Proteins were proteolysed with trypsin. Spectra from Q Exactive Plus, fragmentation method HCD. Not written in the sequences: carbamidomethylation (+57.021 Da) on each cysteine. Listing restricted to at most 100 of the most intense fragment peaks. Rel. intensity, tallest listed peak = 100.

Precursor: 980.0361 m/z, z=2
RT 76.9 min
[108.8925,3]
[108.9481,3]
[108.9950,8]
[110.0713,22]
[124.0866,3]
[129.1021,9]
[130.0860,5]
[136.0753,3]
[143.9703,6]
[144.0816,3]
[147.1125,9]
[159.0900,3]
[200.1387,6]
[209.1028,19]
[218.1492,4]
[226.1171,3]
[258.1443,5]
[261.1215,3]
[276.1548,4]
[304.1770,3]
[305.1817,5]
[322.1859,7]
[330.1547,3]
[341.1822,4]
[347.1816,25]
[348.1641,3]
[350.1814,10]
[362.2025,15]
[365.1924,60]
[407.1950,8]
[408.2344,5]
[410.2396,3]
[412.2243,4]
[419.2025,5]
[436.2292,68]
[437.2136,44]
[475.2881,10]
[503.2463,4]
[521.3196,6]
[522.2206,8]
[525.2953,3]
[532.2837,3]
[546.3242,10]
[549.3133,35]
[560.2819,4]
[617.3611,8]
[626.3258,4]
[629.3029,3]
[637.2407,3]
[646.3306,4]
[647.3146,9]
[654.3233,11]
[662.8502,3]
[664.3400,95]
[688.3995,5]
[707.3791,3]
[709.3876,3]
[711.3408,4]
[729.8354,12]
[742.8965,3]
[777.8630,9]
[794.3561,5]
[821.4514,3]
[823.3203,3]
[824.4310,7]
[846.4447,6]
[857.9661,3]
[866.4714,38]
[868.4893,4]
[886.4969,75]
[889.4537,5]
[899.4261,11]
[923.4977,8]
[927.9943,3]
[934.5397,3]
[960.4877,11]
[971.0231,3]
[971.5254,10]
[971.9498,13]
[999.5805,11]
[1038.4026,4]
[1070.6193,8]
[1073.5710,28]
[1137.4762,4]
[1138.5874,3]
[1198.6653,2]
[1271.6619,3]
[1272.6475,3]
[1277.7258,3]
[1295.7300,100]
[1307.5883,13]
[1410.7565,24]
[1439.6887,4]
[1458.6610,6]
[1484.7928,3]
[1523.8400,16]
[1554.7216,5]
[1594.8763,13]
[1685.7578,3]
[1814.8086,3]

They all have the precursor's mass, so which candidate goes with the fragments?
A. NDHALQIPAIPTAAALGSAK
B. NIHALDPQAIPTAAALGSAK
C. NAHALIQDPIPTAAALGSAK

NIHALDPQAIPTAAALGSAK, option B. Looking at matched b and y ions, we get 18 for A, 27 for B and 16 for C.

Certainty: 99%
Ion assignments: 110.0713 imm H, 129.1021 y1-H2O, 130.0860 y1-NH3, 147.1125 y1, 200.1387 a2, 209.1028 internal HA, 218.1492 y2, 226.1171 internal PQ, 258.1443 internal LGS, 305.1817 y3, 322.1859 internal IHA, 341.1822 internal PTAA, 347.1816 b3-H2O, 348.1641 b3-NH3, 362.2025 y4, 365.1924 b3, 408.2344 a4, 410.2396 internal PQAI, 419.2025 b4-NH3, 436.2292 b4, 437.2136 internal HALD, 475.2881 y5, 521.3196 a5, 532.2837 b5-NH3, 546.3242 y6, 549.3133 b5, 617.3611 y7, 646.3306 b6-H2O, 647.3146 b6-NH3, 662.8502 b13-H2O 2+, 664.3400 b6, 688.3995 y8, 707.3791 b14 2+, 742.8965 b15 2+, 857.9661 y18-NH3 2+, 866.4714 y18 2+, 868.4893 y10-H2O, 886.4969 y10, 889.4537 b8, 960.4877 b9, 971.0231 precursor-H2O 2+, 971.5254 precursor-NH3 2+, 999.5805 y11, 1070.6193 y12, 1073.5710 b10, 1271.6619 b12, 1277.7258 y14-H2O, 1295.7300 y14, 1410.7565 y15, 1484.7928 b15, 1523.8400 y16, 1594.8763 y17